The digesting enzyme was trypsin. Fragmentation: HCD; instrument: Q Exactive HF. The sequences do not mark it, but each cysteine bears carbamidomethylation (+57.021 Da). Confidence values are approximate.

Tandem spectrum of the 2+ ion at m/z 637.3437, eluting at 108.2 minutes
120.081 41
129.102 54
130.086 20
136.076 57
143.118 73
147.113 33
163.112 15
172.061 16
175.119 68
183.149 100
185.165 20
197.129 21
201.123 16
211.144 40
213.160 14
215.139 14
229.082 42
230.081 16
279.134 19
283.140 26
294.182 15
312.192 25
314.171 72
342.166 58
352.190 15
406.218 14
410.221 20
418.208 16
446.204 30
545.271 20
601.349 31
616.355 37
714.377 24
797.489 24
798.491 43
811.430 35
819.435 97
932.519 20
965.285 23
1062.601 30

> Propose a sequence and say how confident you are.
1. [Acetyl]-EGIIPANYVQK, probability 90%

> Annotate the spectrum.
[(129.102, "y1-H2O"), (130.086, "y1-NH3"), (136.076, "immonium Y"), (147.113, "y1"), (172.061, "b1"), (229.082, "b2"), (283.140, "PAN internal"), (314.171, "a3"), (342.166, "b3"), (410.221, "y7 2+"), (446.204, "PANY internal"), (545.271, "PANYV internal"), (819.435, "y7"), (932.519, "y8")]

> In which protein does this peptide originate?
Tyrosine-protein kinase CSK (CSK, P41240), residues 57 to 67.

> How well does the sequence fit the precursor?
Calculated m/z: 637.3430; error: +1.1 ppm.

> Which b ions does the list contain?
b1, b2 and b3.